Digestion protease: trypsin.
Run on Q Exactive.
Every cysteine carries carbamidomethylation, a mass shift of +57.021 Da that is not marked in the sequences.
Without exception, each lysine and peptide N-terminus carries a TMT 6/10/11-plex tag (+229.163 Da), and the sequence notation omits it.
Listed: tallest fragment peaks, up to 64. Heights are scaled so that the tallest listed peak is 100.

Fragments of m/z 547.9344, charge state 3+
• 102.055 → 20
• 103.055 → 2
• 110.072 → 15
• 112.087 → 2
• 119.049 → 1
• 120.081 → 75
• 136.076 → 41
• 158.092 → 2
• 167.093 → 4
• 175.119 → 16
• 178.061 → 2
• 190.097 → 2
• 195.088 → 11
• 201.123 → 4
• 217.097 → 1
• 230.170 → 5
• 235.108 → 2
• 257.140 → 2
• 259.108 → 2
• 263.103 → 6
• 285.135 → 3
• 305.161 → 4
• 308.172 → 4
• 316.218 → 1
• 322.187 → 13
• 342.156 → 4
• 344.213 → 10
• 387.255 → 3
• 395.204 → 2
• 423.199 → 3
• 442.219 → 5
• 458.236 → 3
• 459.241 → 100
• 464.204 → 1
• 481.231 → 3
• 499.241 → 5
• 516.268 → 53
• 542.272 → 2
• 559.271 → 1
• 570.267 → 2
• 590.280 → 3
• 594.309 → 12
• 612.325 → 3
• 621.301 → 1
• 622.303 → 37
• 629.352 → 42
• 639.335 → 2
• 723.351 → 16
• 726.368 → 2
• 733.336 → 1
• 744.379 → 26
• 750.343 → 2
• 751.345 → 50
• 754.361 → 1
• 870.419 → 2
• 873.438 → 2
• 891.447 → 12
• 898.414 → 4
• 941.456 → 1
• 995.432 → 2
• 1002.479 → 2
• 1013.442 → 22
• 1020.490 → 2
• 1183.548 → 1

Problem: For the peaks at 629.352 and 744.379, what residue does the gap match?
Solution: A difference of 115.027 is observed; it matches aspartate (D), residue mass 115.027.

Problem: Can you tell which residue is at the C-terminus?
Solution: Arginine [R].

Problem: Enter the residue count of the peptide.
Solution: A total of 11 residues.

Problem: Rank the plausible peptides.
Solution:
* NDYEFDLGHFR (prob. 0.99)

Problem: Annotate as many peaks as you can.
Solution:
102.055	immonium E
110.072	immonium H
112.087	immonium R-NH3
120.081	immonium F
136.076	immonium Y
158.092	y1-NH3
167.093	int(GH-CO)
175.119	y1
195.088	int(GH)
230.170	whole tag
235.108	int(FD-CO)
257.140	int(HF-CO)
263.103	int(FD)
285.135	int(HF)
305.161	y2-NH3
308.172	int(LGH)
316.218	a1
322.187	y2
342.156	int(GHF)
344.213	b1
423.199	int(DLGH)
459.241	b2
499.241	y4-NH3
516.268	y4
594.309	a3
612.325	y5-NH3
622.303	b3
629.352	y5
723.351	a4
726.368	y6-H2O
733.336	b4-H2O
744.379	y6
751.345	b4
870.419	a5
873.438	y7-H2O
891.447	y7
898.414	b5
995.432	b6-H2O
1002.479	y8-H2O
1013.442	b6
1020.490	y8
1183.548	b8

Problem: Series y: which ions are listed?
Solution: y1, y2, y4, y5, y6, y7 and y8.

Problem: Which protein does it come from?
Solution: tRNA uridine(34) hydroxylase (trhO, P67326), residues 134 to 144.

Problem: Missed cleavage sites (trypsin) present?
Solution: Zero.

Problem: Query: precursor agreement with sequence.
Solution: Calculation gives m/z 547.9335, hence an error of +1.7 ppm.